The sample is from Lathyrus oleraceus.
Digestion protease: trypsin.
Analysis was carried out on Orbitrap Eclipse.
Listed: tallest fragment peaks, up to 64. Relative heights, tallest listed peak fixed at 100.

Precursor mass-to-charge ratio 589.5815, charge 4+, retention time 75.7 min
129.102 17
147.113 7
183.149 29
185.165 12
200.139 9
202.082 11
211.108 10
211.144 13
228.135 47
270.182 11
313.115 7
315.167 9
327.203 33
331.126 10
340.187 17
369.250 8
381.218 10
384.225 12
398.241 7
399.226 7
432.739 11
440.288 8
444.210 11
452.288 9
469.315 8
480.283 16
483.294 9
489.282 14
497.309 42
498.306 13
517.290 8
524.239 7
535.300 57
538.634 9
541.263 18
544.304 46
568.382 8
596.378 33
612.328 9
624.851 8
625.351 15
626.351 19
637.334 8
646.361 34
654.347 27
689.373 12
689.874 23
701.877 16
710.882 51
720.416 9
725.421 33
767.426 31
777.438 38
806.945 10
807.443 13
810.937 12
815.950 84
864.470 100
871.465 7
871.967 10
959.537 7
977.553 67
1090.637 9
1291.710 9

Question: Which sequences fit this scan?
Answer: VQVIGVEPLESNILSGGKPGPHK
Est. probability: 0.99

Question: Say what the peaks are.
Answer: y1 147.113, y5 535.300, y7 720.416, y8 777.438, y9 864.470, y9^2 432.739, y10 977.553, y10^2 489.282, y11 1090.637, y13 1291.710, y13^2 646.361, y14^2 710.882, y15^2 767.426, y16^2 815.950, y16^3 544.304, b2 228.135, b3 327.203, b4 440.288, b5 497.309, b6 596.378, b7 725.421, b19^2 959.537, y1-H2O 129.102, y14-H2O^2 701.877, y16-H2O^2 806.945, y16-NH3^2 807.443, y17-H2O^2 871.465, b2-NH3 211.108, b5-NH3 480.283, a2 200.139, a5 469.315, a6 568.382, internal-PL-CO 183.149, internal-SN 202.082, internal-PL 211.144, internal-VIG 270.182, internal-ESN-H2O 313.115, internal-SNI 315.167, internal-ESN 331.126, internal-EPL 340.187, internal-VIGV 369.250, internal-QVIG 398.241, internal-IGVE 399.226, internal-LESN 444.210, internal-PLESN 541.263, internal-PLESNI 654.347, y17-H2O^2 isotope 871.967

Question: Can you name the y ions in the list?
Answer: y1, y5, y7, y8, y9, y10, y11, y13, y14, y15 and y16.

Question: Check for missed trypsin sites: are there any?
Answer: Missed sites: 0.

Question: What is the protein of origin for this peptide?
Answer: Cysteine synthase (KIW84_073094, A0A9D4VMZ2, Pisum sativum), residues 263 to 285.